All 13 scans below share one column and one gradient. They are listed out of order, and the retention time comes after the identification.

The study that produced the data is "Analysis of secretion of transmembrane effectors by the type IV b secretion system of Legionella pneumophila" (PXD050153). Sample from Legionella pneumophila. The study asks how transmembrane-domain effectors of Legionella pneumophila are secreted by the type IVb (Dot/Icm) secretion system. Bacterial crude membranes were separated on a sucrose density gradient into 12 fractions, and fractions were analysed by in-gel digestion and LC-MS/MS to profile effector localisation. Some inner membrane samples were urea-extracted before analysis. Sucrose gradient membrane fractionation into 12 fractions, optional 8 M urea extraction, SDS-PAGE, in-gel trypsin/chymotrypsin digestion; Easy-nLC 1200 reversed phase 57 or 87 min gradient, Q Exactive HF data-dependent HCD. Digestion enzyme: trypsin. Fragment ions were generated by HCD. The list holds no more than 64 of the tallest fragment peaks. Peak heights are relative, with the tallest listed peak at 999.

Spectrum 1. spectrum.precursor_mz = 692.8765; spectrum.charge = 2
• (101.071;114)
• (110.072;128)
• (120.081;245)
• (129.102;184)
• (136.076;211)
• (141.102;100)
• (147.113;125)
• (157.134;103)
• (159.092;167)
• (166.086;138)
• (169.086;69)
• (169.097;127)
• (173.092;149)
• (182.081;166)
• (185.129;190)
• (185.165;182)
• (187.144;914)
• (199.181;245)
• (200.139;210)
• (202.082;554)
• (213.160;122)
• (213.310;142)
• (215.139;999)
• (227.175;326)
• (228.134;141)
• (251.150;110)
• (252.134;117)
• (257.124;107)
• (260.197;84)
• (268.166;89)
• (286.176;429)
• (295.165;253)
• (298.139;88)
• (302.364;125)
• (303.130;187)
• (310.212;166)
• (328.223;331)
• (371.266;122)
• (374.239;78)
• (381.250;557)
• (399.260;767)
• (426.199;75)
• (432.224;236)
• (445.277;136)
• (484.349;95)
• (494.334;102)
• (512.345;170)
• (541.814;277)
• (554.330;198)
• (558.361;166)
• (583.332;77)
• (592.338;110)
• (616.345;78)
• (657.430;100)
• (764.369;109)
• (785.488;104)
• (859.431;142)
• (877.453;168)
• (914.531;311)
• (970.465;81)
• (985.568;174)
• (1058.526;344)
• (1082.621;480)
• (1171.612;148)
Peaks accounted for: 147.11 -> y1, 260.20 -> y2, 374.24 -> y3, 445.28 -> y4, 558.36 -> y5, 657.43 -> y6, 785.49 -> y7, 914.53 -> y8, 985.57 -> y9, 1082.62 -> y10, 541.81 -> y10++, 592.34 -> y11++, 202.08 -> b2, 303.13 -> b3, 129.10 -> y1-H2O, 583.33 -> y11-H2O++, 298.14 -> internal-PAE, 426.20 -> internal-PAEQ, 101.07 -> Q immonium
Peptide: SNTPAEQVLANLK, 99%
Recorded at 36.0 min

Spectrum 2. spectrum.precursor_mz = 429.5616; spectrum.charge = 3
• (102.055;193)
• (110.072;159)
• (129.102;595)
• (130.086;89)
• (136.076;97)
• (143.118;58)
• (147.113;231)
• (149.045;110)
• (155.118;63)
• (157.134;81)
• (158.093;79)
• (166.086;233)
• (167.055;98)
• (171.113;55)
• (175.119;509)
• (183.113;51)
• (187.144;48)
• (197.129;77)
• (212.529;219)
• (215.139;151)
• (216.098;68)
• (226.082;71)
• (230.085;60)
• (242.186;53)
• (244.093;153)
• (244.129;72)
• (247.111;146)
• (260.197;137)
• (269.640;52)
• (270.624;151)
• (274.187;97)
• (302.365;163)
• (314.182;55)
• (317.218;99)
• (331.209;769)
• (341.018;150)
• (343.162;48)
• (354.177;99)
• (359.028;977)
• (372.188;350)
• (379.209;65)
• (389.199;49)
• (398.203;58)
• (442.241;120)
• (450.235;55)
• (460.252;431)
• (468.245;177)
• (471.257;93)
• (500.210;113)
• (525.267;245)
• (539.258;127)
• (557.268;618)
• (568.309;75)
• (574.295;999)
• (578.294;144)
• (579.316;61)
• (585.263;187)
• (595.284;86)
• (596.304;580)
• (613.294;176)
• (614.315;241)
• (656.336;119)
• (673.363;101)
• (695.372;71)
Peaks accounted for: 175.12 -> y1, 274.19 -> y2, 331.21 -> y3, 460.25 -> y4, 574.30 -> y5, 673.36 -> y6, 579.32 -> y11++, 614.32 -> b6, 158.09 -> y1-NH3, 314.18 -> y3-NH3, 442.24 -> y4-H2O, 557.27 -> y5-NH3, 656.34 -> y6-NH3, 468.25 -> b4-H2O, 525.27 -> b5-H2O, 596.30 -> b6-H2O, 695.37 -> b7-H2O, 102.06 -> a1, 215.14 -> a2, 143.12 -> internal-AV-CO, 171.11 -> internal-AV, 216.10 -> internal-NE-CO, 226.08 -> internal-NE-H2O, 242.19 -> internal-LK, 244.09 -> internal-NE, 244.13 -> internal-KD, 343.16 -> internal-VNE, 372.19 -> internal-KDGA
Peptide: ELKDGAVNEGVR, 99%
Recorded at 11.5 min

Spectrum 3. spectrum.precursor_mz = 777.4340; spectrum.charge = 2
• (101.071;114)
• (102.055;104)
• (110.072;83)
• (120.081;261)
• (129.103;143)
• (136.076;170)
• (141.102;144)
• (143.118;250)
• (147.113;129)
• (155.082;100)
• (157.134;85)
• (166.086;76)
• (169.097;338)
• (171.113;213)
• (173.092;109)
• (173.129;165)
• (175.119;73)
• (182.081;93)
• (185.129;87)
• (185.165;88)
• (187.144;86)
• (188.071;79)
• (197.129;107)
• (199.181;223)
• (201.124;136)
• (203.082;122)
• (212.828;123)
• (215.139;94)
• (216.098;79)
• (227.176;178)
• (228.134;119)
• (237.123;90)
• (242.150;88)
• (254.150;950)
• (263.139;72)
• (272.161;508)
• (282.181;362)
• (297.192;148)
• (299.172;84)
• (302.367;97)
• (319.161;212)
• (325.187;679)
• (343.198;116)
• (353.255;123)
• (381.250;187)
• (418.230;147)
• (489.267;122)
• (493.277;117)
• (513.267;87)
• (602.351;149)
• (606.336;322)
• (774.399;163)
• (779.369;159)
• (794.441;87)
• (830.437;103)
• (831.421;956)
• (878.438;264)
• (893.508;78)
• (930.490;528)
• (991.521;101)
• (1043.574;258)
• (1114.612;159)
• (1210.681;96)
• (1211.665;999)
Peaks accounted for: 147.11 -> y1, 319.16 -> y3, 418.23 -> y4, 489.27 -> y5, 602.35 -> y6, 774.40 -> y8, 831.42 -> y9, 930.49 -> y10, 1043.57 -> y11, 1114.61 -> y12, 1211.67 -> y13, 606.34 -> y13++, 171.11 -> b2, 272.16 -> b3, 343.20 -> b4, 129.10 -> y1-H2O, 254.15 -> b3-H2O, 325.19 -> b4-H2O, 493.28 -> b6-H2O, 143.12 -> a2, 141.10 -> internal-AP-CO, 155.08 -> internal-TA-H2O, 157.13 -> internal-AL-CO, 169.10 -> internal-AP, 173.09 -> internal-TA, 185.13 -> internal-AL, 187.14 -> internal-LT-CO, 197.13 -> internal-LT-H2O, 215.14 -> internal-LT, 228.13 -> internal-AVG, 282.18 -> internal-PAL, 381.25 -> internal-PALV
Peptide: GLTAPALVGGN[+0.9840]LAVGDK, 98%
Recorded at 35.9 min

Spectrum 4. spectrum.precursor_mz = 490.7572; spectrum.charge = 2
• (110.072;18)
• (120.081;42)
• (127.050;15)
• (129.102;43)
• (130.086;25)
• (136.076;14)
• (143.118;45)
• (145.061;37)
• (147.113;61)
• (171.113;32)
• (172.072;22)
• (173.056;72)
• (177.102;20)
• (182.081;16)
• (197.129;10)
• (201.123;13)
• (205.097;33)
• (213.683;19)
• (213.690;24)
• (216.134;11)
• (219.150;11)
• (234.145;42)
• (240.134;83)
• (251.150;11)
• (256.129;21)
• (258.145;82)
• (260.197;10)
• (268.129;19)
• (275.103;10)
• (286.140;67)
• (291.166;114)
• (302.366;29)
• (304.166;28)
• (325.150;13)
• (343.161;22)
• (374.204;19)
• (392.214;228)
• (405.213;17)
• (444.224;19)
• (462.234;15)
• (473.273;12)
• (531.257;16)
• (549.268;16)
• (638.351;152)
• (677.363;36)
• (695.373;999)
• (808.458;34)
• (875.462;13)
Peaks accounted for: 147.11 -> y1, 234.15 -> y2, 291.17 -> y3, 392.21 -> y4, 638.35 -> y6, 695.37 -> y7, 808.46 -> y8, 173.06 -> b2, 286.14 -> b3, 343.16 -> b4, 129.10 -> y1-H2O, 130.09 -> y1-NH3, 216.13 -> y2-H2O, 374.20 -> y4-H2O, 473.27 -> y5-H2O, 677.36 -> y7-H2O, 268.13 -> b3-H2O, 325.15 -> b4-H2O, 145.06 -> a2, 258.15 -> a3, 143.12 -> internal-GI-CO, 171.11 -> internal-GI, 177.10 -> internal-GF-CO, 201.12 -> internal-VT, 205.10 -> internal-GF, 304.17 -> internal-GFV, 405.21 -> internal-GFVT, 120.08 -> F immonium
Peptide: DGIGFVTGSK, 99%
Recorded at 24.7 min

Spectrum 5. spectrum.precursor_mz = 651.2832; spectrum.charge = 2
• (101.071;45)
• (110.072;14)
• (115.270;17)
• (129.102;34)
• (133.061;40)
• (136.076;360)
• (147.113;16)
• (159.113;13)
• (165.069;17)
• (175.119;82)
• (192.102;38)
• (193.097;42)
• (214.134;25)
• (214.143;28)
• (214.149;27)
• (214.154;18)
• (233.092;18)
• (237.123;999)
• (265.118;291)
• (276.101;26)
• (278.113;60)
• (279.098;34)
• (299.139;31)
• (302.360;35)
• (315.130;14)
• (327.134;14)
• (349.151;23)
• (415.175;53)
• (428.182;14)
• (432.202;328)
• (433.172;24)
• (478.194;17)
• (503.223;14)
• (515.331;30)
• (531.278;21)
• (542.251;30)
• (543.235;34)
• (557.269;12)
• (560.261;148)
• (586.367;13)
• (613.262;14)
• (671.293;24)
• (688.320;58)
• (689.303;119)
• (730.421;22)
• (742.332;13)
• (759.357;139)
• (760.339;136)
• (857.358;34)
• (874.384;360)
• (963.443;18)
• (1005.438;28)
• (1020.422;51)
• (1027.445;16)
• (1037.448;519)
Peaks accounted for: 175.12 -> y1, 432.20 -> y3, 560.26 -> y4, 689.30 -> y5, 760.34 -> y6, 874.38 -> y7, 1037.45 -> y8, 265.12 -> b2, 428.18 -> b3, 613.26 -> b5, 415.18 -> y3-NH3, 542.25 -> y4-H2O, 543.24 -> y4-NH3, 857.36 -> y7-NH3, 1020.42 -> y8-NH3, 237.12 -> a2, 278.11 -> internal-YN, 299.14 -> internal-YY-CO, 315.13 -> internal-NAQ[+0.9840], 327.13 -> internal-YY, 349.15 -> internal-YNA, 478.19 -> internal-YNAQ[+0.9840], 101.07 -> Q immonium, 136.08 -> Y immonium
Peptide: TYYNAQ[+0.9840]QPC[+57.0215]R, 95%
Recorded at 13.1 min

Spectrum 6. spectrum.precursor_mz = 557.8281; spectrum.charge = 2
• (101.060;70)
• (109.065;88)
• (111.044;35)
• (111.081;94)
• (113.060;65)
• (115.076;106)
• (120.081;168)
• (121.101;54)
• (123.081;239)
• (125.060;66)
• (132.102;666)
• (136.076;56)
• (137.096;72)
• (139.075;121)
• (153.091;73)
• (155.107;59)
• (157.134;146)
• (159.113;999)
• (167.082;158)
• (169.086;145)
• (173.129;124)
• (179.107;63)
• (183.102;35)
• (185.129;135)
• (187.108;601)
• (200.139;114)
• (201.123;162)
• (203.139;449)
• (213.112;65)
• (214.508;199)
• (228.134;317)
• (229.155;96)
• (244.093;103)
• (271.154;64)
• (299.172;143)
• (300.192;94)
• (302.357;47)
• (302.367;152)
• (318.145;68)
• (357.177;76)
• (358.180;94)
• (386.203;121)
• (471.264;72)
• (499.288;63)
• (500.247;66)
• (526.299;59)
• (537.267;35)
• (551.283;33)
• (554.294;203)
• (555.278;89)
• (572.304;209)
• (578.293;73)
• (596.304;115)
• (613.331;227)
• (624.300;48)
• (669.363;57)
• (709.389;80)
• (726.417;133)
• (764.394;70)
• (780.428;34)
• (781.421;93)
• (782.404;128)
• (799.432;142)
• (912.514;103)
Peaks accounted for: 132.10 -> y1, 203.14 -> y2, 187.11 -> b2, 300.19 -> b3, 572.30 -> b6, 799.43 -> b8, 912.51 -> b9, 185.13 -> y2-H2O, 554.29 -> b6-H2O, 555.28 -> b6-NH3, 781.42 -> b8-H2O, 782.40 -> b8-NH3, 159.11 -> a2, 173.13 -> internal-LS-CO, 200.14 -> internal-LN-CO, 201.12 -> internal-LS, 228.13 -> internal-LN, 299.17 -> internal-NAL, 386.20 -> internal-LSNA
Peptide: SVLSNALNLAL, 99%
Recorded at 50.4 min

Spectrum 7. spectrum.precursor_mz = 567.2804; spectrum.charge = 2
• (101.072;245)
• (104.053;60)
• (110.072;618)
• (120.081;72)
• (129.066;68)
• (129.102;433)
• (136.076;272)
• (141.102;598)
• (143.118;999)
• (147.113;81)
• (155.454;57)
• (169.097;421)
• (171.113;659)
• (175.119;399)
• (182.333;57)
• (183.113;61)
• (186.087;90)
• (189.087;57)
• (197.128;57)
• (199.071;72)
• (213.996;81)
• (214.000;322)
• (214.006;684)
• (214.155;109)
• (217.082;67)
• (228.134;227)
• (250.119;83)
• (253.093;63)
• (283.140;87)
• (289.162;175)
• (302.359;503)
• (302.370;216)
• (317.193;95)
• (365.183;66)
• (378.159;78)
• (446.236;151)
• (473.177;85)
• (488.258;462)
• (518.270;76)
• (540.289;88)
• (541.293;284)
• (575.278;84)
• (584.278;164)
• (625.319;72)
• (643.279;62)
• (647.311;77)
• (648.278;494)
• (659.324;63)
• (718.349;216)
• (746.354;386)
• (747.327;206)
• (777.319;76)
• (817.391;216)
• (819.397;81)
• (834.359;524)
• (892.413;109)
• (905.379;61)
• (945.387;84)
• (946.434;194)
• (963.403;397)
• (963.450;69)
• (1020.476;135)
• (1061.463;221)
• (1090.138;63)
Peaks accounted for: 175.12 -> y1, 518.27 -> y4, 647.31 -> y5, 718.35 -> y6, 819.40 -> y7, 963.45 -> y9, 1020.48 -> y10, 171.11 -> b2, 228.13 -> b3, 143.12 -> a2, 101.07 -> Q immonium
Peptide: LGGSTAENQTR, 99%
Recorded at 8.2 min

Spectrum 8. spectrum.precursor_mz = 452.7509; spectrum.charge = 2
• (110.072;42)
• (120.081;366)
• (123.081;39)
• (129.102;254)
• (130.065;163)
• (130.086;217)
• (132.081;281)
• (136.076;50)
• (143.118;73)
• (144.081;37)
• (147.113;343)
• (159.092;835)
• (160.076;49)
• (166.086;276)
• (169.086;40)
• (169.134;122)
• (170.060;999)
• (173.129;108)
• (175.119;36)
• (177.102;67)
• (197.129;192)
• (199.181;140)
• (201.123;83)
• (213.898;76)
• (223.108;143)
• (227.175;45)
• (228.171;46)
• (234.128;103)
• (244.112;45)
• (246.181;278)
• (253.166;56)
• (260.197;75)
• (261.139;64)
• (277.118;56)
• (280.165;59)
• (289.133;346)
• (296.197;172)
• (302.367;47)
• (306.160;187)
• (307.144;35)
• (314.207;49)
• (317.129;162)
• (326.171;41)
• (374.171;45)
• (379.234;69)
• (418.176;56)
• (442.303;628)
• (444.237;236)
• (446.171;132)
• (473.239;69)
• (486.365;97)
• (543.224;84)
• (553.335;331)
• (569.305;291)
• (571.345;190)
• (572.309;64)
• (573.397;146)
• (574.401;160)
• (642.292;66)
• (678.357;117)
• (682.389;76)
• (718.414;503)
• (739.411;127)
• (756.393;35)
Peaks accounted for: 147.11 -> y1, 246.18 -> y2, 442.30 -> y4, 571.35 -> y5, 718.41 -> y6, 129.10 -> y1-H2O, 130.09 -> y1-NH3, 228.17 -> y2-H2O, 553.34 -> y5-H2O, 306.16 -> a2, 444.24 -> prec-NH3++, 296.20 -> internal-PVV, 326.17 -> internal-EPV, 374.17 -> internal-FEP, 473.24 -> internal-FEPV, 120.08 -> F immonium, 159.09 -> W immonium
Peptide: WFEPVVK, 99%
Recorded at 29.8 min

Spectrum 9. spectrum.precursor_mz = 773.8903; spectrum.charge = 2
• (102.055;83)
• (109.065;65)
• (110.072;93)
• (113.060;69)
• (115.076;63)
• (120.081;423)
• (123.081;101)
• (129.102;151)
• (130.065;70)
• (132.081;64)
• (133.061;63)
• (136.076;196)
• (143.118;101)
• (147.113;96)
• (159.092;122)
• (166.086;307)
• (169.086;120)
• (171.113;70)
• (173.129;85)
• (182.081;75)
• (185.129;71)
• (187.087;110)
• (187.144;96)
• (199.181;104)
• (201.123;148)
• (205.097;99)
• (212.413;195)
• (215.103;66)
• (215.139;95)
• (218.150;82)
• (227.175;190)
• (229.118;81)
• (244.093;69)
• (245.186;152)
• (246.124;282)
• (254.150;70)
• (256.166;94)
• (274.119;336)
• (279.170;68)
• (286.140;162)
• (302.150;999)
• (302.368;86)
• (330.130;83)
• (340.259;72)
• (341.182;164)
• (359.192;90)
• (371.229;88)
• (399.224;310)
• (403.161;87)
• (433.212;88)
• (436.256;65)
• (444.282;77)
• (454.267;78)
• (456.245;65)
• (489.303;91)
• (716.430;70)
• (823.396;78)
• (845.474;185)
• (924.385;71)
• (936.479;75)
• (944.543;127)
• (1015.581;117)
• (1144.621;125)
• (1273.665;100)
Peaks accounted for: 147.11 -> y1, 218.15 -> y2, 489.30 -> y5, 716.43 -> y7, 845.47 -> y8, 944.54 -> y9, 1015.58 -> y10, 1144.62 -> y11, 1273.67 -> y12, 274.12 -> b2, 403.16 -> b3, 129.10 -> y1-H2O, 201.12 -> y2-NH3, 246.12 -> a2, 330.13 -> internal-EEA, 456.25 -> internal-VENL, 102.06 -> E immonium, 159.09 -> W immonium
Peptide: SWEEAVENLGTIAK, 99%
Recorded at 42.6 min

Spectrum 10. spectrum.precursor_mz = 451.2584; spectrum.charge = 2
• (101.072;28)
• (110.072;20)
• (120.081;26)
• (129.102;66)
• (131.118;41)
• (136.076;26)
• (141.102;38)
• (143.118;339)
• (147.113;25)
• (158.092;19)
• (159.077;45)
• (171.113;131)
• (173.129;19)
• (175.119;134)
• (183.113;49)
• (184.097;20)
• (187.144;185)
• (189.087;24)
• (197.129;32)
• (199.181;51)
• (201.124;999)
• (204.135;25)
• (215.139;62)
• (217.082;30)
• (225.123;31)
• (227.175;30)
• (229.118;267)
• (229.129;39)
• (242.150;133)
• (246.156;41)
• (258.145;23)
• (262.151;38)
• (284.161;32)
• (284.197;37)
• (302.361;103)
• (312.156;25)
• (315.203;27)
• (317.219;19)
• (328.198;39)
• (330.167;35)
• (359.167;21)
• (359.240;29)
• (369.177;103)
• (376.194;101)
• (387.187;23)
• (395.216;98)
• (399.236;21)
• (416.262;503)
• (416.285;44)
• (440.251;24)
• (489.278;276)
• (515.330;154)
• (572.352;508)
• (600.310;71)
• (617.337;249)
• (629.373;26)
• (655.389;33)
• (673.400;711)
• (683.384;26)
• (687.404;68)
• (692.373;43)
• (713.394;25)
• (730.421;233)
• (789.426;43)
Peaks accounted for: 175.12 -> y1, 246.16 -> y2, 359.24 -> y3, 416.26 -> y4, 515.33 -> y5, 572.35 -> y6, 673.40 -> y7, 229.12 -> b2, 330.17 -> b3, 387.19 -> b4, 158.09 -> y1-NH3, 229.13 -> y2-NH3, 399.24 -> y4-NH3, 655.39 -> y7-H2O, 328.20 -> y7-H2O++, 312.16 -> b3-H2O, 369.18 -> b4-H2O, 201.12 -> a2, 143.12 -> internal-GI-CO, 159.08 -> internal-TG, 171.11 -> internal-GI, 187.14 -> internal-LT-CO, 197.13 -> internal-LT-H2O, 215.14 -> internal-LT, 242.15 -> internal-GIA, 258.15 -> internal-TGV
Peptide: DLTGVGIAR, 99%
Recorded at 22.3 min

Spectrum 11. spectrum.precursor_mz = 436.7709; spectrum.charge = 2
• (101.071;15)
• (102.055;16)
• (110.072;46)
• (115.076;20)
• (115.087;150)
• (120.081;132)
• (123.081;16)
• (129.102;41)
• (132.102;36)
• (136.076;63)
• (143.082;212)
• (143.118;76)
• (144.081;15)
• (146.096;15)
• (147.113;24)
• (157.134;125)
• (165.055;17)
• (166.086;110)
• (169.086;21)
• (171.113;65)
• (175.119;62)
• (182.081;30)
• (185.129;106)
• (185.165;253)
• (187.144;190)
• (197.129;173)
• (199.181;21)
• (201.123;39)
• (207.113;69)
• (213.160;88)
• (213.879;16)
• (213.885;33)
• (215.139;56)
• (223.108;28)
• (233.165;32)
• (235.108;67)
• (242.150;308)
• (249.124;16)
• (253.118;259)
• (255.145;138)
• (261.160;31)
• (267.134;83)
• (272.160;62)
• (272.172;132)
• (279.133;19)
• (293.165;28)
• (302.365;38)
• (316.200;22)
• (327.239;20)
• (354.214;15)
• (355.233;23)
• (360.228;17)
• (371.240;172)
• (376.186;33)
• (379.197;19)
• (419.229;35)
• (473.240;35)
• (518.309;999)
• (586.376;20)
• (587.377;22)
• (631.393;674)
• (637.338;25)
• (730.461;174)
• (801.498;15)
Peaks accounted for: 175.12 -> y1, 272.17 -> y2, 371.24 -> y3, 518.31 -> y4, 631.39 -> y5, 316.20 -> y5++, 730.46 -> y6, 801.50 -> y7, 143.08 -> b2, 242.15 -> b3, 355.23 -> b4, 255.15 -> y2-NH3, 354.21 -> y3-NH3, 115.09 -> a2, 327.24 -> a4, 143.12 -> internal-AV-CO, 171.11 -> internal-AV, 185.17 -> internal-VI-CO, 197.13 -> internal-VP, 213.16 -> internal-VI, 233.17 -> internal-IF-CO, 261.16 -> internal-IF, 360.23 -> internal-VIF, 120.08 -> F immonium
Peptide: AAVIFVPR, 99%
Recorded at 28.2 min

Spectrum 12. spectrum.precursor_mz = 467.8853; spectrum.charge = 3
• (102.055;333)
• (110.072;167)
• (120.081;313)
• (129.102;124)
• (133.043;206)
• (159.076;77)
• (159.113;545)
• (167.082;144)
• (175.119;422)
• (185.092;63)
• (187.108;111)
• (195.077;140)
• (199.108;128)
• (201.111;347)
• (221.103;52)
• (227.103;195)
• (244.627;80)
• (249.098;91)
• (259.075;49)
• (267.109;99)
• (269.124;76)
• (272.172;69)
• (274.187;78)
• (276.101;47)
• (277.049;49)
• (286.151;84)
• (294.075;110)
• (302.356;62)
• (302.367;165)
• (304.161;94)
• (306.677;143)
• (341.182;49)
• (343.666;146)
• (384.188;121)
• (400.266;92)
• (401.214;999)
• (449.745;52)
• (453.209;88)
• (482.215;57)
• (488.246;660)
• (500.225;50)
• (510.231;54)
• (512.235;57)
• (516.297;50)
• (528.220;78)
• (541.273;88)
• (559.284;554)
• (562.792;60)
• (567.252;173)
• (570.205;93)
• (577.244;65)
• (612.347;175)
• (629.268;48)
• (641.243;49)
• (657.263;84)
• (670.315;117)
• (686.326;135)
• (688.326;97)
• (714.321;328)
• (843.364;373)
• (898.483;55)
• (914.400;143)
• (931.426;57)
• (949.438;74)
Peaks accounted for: 175.12 -> y1, 304.16 -> y2, 401.21 -> y3, 201.11 -> y3++, 488.25 -> y4, 244.63 -> y4++, 559.28 -> y5, 688.33 -> y6, 949.44 -> y9, 187.11 -> b2, 453.21 -> b4, 510.23 -> b5, 567.25 -> b6, 714.32 -> b7, 843.36 -> b8, 914.40 -> b9, 286.15 -> y2-H2O, 384.19 -> y3-NH3, 541.27 -> y5-H2O, 670.32 -> y6-H2O, 931.43 -> y9-H2O, 159.11 -> a2, 686.33 -> a7, 159.08 -> internal-AS, 167.08 -> internal-SP-H2O, 185.09 -> internal-SP, 199.11 -> internal-PE-CO, 227.10 -> internal-PE, 249.10 -> internal-EH-H2O, 267.11 -> internal-EH, 102.06 -> E immonium, 110.07 -> H immonium, 120.08 -> F immonium
Peptide: SVEHGGFEASPER, 99%
Recorded at 12.2 min

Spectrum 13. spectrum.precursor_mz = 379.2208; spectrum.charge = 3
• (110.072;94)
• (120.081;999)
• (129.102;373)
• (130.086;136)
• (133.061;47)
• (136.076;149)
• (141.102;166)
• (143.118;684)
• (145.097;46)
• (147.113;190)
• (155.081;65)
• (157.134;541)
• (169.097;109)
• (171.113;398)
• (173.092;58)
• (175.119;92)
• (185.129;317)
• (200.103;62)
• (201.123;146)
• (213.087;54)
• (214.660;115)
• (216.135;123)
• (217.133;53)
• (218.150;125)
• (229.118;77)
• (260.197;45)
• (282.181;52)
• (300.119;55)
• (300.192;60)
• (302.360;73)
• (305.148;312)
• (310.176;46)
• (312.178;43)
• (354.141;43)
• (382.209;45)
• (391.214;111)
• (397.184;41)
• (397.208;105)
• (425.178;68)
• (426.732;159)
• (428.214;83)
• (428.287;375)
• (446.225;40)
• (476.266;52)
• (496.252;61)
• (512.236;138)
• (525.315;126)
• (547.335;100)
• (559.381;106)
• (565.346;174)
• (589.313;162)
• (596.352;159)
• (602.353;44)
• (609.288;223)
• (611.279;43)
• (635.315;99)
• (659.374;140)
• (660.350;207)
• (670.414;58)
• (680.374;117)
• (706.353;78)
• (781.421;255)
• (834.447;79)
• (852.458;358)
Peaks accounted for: 147.11 -> y1, 218.15 -> y2, 428.29 -> y4, 565.35 -> y5, 680.37 -> y6, 781.42 -> y7, 391.21 -> y7++, 852.46 -> y8, 426.73 -> y8++, 476.27 -> y9++, 185.13 -> b2, 129.10 -> y1-H2O, 130.09 -> y1-NH3, 201.12 -> y2-NH3, 382.21 -> y7-H2O++, 834.45 -> y8-H2O, 157.13 -> a2, 282.18 -> internal-PLA, 354.14 -> internal-TDH, 425.18 -> internal-ATDH, 110.07 -> H immonium
Peptide: LAVATDHPLAK, 99%
Recorded at 15.4 min